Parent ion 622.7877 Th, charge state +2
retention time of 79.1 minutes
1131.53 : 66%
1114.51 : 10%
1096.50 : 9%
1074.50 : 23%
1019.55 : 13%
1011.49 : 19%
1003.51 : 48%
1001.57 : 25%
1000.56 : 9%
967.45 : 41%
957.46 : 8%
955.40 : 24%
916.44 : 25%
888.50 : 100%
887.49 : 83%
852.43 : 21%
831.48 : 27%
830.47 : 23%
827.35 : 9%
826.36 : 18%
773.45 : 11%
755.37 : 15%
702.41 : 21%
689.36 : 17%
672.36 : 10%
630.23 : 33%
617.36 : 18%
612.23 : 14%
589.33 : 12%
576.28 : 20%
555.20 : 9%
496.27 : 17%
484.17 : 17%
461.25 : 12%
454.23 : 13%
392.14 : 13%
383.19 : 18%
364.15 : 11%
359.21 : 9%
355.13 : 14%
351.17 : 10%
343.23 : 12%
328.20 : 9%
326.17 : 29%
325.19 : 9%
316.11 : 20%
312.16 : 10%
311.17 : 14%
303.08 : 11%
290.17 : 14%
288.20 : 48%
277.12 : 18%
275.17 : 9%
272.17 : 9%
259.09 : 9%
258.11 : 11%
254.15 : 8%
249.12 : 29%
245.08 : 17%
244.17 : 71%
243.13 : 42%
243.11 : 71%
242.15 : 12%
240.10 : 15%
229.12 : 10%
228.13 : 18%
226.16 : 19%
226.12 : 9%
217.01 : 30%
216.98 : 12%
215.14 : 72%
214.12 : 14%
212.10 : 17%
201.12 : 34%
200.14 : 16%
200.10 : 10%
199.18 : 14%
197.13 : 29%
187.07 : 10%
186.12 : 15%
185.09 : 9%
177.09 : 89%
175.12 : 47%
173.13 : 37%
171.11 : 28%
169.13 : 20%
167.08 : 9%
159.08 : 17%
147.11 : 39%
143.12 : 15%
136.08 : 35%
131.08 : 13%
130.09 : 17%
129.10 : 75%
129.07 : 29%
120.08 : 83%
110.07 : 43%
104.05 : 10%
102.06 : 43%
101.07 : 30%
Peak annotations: y2 = 177.09 | y3 = 290.17 | y7 = 672.36 | b2 = 258.11 | b6 = 630.23 | b8 = 826.36 | b9 = 955.40 | y2-H2O = 159.08 | b2-H2O = 240.10 | b3-H2O = 355.13 | b4-H2O = 484.17 | b5-H2O = 555.20 | b6-H2O = 612.23 | a1 = 102.06 | imm(Q) = 101.07
Plausible peptides:
* EQDEAGPVEISA (prob. 90%)
Chemical formula: C51H81N13O23; Error: +3.2 ppm; Bonds covered: 6 of 11; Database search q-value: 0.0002; From protein: Hepatic and glial cell adhesion molecule (HEPACAM, Q14CZ8); Protein's organism: Homo sapiens; Neutral mass: 1243.561 Da; Order not fixed by the main ion series: E1-Q2, D3-A5, P7-V8, S11-A12
Likely also present: AGNLGGGVVTIER [z=2] - b2 = 129.07 | y1 = 175.12 | b3 = 243.11 | y5 = 617.36 | y7 = 773.45 | y8 = 830.47 | y9 = 887.49

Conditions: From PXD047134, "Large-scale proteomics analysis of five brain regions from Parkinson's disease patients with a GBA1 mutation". This sample is of Homo sapiens origin. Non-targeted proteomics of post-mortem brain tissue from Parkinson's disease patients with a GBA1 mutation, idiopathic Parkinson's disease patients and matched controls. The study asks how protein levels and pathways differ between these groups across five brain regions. Protein cleavage by trypsin. Fragment spectra were generated by HCD and measured on Q Exactive HF.